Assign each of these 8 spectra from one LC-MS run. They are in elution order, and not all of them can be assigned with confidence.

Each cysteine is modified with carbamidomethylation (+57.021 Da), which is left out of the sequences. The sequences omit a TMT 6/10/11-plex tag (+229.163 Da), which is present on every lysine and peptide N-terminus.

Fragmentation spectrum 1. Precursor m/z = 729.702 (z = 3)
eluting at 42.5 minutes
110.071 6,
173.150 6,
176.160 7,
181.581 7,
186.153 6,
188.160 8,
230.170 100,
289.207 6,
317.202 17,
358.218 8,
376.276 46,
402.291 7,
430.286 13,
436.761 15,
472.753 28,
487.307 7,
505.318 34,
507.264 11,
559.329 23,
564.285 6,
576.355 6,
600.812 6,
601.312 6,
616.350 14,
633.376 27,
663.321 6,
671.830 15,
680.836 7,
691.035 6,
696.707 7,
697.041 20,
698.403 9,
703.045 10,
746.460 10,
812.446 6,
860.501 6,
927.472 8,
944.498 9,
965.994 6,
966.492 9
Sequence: SLERNDS(ph)NTNIQEK with an M+1 precursor, 0.98
Theoretical neutral mass: 2185.0782 Da
Assigned peaks:
tag ion 230.17
a1 289.21
b1 317.20
b4(2+) 358.22
y1 376.28
a2 402.29
b2 430.29
b6(2+) 472.75
y2-H2O 487.31
y2 505.32
b7-H3PO4(2+) 507.26
b3 559.33
b8-H3PO4(2+) 564.29
y3-NH3 616.35
y3 633.38
b10-H3PO4(2+) 671.83
parent-H3PO4(3+) 696.71
parent-H3PO4(3+) M+1 697.04
b4-NH3 698.40
y4 746.46
b5-NH3 812.45
y5 860.50
b6-NH3 927.47
b6 944.50

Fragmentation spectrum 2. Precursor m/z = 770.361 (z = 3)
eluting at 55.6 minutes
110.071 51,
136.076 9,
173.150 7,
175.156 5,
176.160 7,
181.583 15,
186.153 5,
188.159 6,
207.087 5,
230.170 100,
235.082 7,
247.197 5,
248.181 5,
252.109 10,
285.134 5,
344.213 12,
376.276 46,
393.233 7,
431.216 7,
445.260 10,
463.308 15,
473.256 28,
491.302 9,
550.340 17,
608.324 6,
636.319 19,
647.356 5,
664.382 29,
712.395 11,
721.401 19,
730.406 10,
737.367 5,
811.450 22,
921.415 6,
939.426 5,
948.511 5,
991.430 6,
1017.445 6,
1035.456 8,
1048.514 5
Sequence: NEYTS(ph)DNINHFNSSK with an M+1 precursor, 0.95
Theoretical neutral mass: 2307.0575 Da
Assigned peaks:
H immonium 110.07
Y immonium 136.08
tag ion 230.17
internal NH 252.11
internal HF 285.13
b1 344.21
y1 376.28
a2 445.26
y2 463.31
b2 473.26
y3 550.34
a3 608.32
b3 636.32
y4-NH3 647.36
y4 664.38
b4 737.37
y5 811.45
b6-H3PO4 921.42
y6 948.51
b7-H3PO4 1035.46

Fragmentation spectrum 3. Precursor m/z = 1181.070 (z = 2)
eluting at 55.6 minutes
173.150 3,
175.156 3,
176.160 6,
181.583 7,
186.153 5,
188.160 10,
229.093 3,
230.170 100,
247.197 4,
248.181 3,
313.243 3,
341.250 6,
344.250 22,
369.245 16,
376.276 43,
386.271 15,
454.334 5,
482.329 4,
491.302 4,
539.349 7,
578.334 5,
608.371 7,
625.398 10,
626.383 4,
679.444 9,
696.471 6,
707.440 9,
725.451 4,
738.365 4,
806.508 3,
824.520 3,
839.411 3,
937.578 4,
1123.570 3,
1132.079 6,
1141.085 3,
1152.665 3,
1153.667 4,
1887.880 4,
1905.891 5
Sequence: RLGS(ph)VVNNEENTCSDK with an M+1 precursor, 0.85; alternatively RLGSVVNNEENT(ph)CSDK with an M+1 precursor, 0.15
Theoretical neutral mass: 2359.1245 Da
Assigned peaks under the best match:
tag ion 230.17
y1 376.28
b1 386.27
b2-NH3 482.33
y2 491.30
b3-NH3 539.35
y3 578.33
b4-H3PO4 625.40
y4 738.37
y5 839.41
b7-H3PO4 937.58

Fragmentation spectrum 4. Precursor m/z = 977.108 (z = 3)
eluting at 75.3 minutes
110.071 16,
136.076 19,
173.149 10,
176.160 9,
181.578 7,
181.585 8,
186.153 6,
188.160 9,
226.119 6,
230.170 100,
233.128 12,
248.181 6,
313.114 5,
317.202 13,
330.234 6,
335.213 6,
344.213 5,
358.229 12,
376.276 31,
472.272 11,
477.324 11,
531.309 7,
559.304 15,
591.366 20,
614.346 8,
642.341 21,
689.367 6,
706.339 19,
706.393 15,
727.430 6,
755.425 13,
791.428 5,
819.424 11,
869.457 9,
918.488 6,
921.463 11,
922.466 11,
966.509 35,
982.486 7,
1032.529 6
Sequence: QNSM(ox)IYNNDS(ph)QDNIPYDNTK with an M+1 precursor, 0.80; alternatively QNSM(ox)IY(ph)NNDSQDNIPYDNTK with an M+1 precursor, 0.05
Assigned peaks under the best match:
Y immonium 136.08
tag ion 230.17
a1 330.23
b1 358.23
y1 376.28
b2 472.27
y2 477.32
a3 531.31
b3 559.30
y3 591.37
b4-CH4SO 642.34
y4-NH3 689.37
b4 706.34
y4 706.39
b5-CH4SO 755.43
a5 791.43
b5 819.42
y5 869.46
b6-CH4SO 918.49
y6 966.51
b6 982.49
b7-CH4SO 1032.53

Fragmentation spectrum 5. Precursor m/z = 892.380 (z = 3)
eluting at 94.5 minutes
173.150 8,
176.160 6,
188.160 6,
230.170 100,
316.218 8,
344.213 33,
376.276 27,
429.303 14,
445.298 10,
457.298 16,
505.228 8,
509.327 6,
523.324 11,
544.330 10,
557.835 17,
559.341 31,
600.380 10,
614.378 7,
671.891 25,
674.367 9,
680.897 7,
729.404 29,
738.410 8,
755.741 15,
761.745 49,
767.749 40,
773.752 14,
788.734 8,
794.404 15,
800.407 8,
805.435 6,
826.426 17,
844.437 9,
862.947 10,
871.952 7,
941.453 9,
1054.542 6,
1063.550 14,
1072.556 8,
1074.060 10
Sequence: NISSGKS(ph)IDDS(ph)T(ph)DNS(ph)K, 0.90; alternatively NISS(ph)GKSIDDS(ph)T(ph)DNS(ph)K, 0.10
Theoretical neutral mass: 2674.1187 Da
Assigned peaks under the best match:
tag ion 230.17
a1 316.22
b1 344.21
y1 376.28
a2 429.30
y2-H3PO4 445.30
b2 457.30
b6(2+) 523.32
b3 544.33
b7-H3PO4(2+) 557.84
y3-H3PO4 559.34
b8-H3PO4(2+) 614.38
b9-H3PO4(2+) 671.89
y4-H3PO4 674.37
b10-H3PO4(2+) 729.40

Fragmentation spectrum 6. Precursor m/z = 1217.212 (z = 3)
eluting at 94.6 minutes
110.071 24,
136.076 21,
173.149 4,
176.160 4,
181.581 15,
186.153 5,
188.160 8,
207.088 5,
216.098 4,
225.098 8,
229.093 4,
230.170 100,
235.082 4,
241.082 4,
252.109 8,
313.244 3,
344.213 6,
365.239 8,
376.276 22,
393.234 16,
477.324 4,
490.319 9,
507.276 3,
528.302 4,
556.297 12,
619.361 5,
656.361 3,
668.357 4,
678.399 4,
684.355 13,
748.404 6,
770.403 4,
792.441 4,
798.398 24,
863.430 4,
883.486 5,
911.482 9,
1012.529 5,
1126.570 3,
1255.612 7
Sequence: YYQNITNEYVSHNNYNDIT(ph)EDEENK with an M+2 precursor, 0.25; alternatively YYQNITNEY(ph)VSHNNYNDITEDEENK with an M+2 precursor, 0.25; alternatively YYQNITNEYVSHNNY(ph)NDITEDEENK with an M+2 precursor, 0.25; alternatively YYQNITNEYVS(ph)HNNYNDITEDEENK with an M+2 precursor, 0.20
Assigned peaks under the best match:
H immonium 110.07
Y immonium 136.08
internal SH-H2O 207.09
internal TN 216.10
internal SH 225.10
internal NN 229.09
tag ion 230.17
internal HN 252.11
a1 365.24
y1 376.28
b1 393.23
y2 490.32
a2 528.30
b2 556.30
y3 619.36
a3 656.36
b3 684.36
y4 748.40
a4 770.40
b4 798.40
y5 863.43
a5 883.49
b5 911.48
b6 1012.53
b7 1126.57
b8 1255.61

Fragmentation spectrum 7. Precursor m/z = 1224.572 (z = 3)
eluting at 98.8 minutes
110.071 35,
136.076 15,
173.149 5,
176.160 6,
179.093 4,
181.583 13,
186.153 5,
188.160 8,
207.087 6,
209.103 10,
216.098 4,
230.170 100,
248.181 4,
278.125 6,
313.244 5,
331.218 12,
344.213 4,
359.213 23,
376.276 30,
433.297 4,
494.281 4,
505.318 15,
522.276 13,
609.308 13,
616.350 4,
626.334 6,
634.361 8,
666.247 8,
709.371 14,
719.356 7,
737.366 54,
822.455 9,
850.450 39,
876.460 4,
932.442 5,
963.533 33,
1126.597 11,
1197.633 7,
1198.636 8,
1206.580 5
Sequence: EYSQILYAHS(ph)QESDINYISENNQEEK with an M+2 precursor, 0.40; alternatively EYSQILYAHSQES(ph)DINYISENNQEEK with an M+2 precursor, 0.30; alternatively EYSQILYAHSQESDINY(ph)ISENNQEEK with an M+2 precursor, 0.20
Assigned peaks under the best match:
H immonium 110.07
Y immonium 136.08
internal AH 209.10
internal SQ 216.10
tag ion 230.17
a1 331.22
b1 359.21
y1 376.28
a2 494.28
y2 505.32
b2 522.28
b3 609.31
y3-H2O 616.35
y3 634.36
a4 709.37
b4-H2O 719.36
b4 737.37
a5 822.46
b5 850.45
y5 876.46
b6 963.53
b7 1126.60
b8 1197.63
b8 M+1 1198.64
y8 1206.58

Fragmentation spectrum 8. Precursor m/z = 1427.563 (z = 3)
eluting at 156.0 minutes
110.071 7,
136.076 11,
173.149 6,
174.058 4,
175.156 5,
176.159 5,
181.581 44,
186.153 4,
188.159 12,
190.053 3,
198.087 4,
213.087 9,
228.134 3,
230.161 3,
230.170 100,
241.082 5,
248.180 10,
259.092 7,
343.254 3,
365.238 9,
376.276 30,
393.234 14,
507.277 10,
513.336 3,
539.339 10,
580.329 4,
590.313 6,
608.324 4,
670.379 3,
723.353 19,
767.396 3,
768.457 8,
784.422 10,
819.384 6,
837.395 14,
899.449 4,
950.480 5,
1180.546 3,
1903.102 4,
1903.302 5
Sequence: YNTDNINDNS(ph)FES(ph)YS(ph)S(ph)GTNIYNRYDNMYK, 0.10; alternatively YNTDNINDNS(ph)FES(ph)YS(ph)SGTNIY(ph)NRYDNMYK, 0.10; alternatively YNTDNINDNS(ph)FES(ph)YS(ph)SGT(ph)NIYNRYDNMYK, 0.05; alternatively YNTDNINDNS(ph)FES(ph)Y(ph)SS(ph)GTNIYNRYDNMYK, 0.05
Assigned peaks under the best match:
Y immonium 136.08
tag ion 230.17
a1 365.24
y1 376.28
b1 393.23
b2 507.28
y2 539.34
a3 580.33
b3-H2O 590.31
b3 608.32
y3 670.38
b4 723.35
y4-NH3 767.40
y4 784.42
b5-H2O 819.38
b5 837.40
y5 899.45
b6 950.48

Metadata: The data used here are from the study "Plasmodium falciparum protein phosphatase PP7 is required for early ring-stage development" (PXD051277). The biological material was derived from Plasmodium falciparum 3D7. The peptides result from digestion with trypsin. Instrument = Orbitrap Eclipse; fragmentation = HCD.